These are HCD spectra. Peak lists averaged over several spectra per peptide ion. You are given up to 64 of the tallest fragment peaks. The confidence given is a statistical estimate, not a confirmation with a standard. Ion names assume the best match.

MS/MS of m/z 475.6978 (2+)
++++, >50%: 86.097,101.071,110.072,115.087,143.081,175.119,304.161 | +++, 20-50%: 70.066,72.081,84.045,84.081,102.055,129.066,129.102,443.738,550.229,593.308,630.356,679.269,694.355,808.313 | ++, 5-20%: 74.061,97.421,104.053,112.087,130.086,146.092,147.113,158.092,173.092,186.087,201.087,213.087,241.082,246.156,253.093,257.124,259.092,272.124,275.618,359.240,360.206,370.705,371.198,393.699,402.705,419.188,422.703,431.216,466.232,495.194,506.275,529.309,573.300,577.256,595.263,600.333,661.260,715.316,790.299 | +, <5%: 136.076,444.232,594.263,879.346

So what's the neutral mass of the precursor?
The calculation (m/z − 1.00728) × 2 returns 949.381 Da.

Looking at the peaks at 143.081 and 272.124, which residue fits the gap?
A gap of 129.043 fits glutamate (E), residue mass 129.043.

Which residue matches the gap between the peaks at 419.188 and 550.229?
A difference of 131.041 is observed; it matches methionine (M), residue mass 131.040.

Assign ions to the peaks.
Imm-E-H2O at 84.045; Imm-E at 102.055; Imm-M at 104.053; Imm-R-NH3 at 112.087; a2 at 115.087; b2 at 143.081; y1-NH3 at 158.092; y1 at 175.119; b3 at 272.124; y4++ at 275.618; y2 at 304.161; y3 at 419.188; y4 at 550.229; y5-H2O at 661.260; y5 at 679.269; y6-H2O at 790.299; y6 at 808.313; y7 at 879.346

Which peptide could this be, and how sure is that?
AAEEMDER
Assignment confidence: very high

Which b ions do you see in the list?
b2 and b3.

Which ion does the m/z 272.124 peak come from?
What appears at m/z 272.124 is b3, namely the first 3 residues (AAE), charge 1+.

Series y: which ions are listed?
y1, y2, y3, y4, y5, y6 and y7.